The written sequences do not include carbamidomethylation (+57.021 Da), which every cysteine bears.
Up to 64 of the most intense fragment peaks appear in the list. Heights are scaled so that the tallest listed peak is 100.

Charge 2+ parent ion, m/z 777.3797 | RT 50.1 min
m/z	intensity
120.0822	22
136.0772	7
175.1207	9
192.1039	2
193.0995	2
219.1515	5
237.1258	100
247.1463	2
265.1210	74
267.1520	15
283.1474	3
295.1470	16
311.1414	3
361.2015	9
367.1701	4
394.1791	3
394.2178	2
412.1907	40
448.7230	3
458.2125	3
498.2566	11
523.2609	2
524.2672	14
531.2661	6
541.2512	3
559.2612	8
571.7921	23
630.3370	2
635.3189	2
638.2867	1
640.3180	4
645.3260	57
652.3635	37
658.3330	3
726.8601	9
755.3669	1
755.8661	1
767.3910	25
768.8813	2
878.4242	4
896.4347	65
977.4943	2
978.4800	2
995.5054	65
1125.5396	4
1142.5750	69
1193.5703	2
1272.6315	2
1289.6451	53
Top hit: TYFFVEDKYWR 99%
Modifications: none | Theoretical neutral mass: 1552.7351 Da | Mass error: +6.3 ppm | Intensity explained: 98%
Peaks accounted for: 175.1207 [y1], 361.2015 [y2], 524.2672 [y3], 652.3635 [y4], 767.3910 [y5], 896.4347 [y6], 448.7230 [y6++], 995.5054 [y7], 498.2566 [y7++], 1142.5750 [y8], 571.7921 [y8++], 1289.6451 [y9], 645.3260 [y9++], 726.8601 [y10++], 265.1210 [b2], 412.1907 [b3], 559.2612 [b4], 658.3330 [b5], 1193.5703 [b9], 878.4242 [y6-H2O], 977.4943 [y7-H2O], 978.4800 [y7-NH3], 1125.5396 [y8-NH3], 394.1791 [b3-H2O], 541.2512 [b4-H2O], 640.3180 [b5-H2O], 237.1258 [a2], 531.2661 [a4], 630.3370 [a5], 219.1515 [FV-CO internal], 247.1463 [FV internal], 267.1520 [FF-CO internal], 283.1474 [YF-CO internal], 295.1470 [FF internal], 311.1414 [YF internal], 394.2178 [FFV internal], 458.2125 [YFF internal], 523.2609 [FFVE internal], 120.0822 [immonium F], 136.0772 [immonium Y]

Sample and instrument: The sample material stems from Homo sapiens. For digestion, trypsin was used. How were the ions fragmented? By HCD.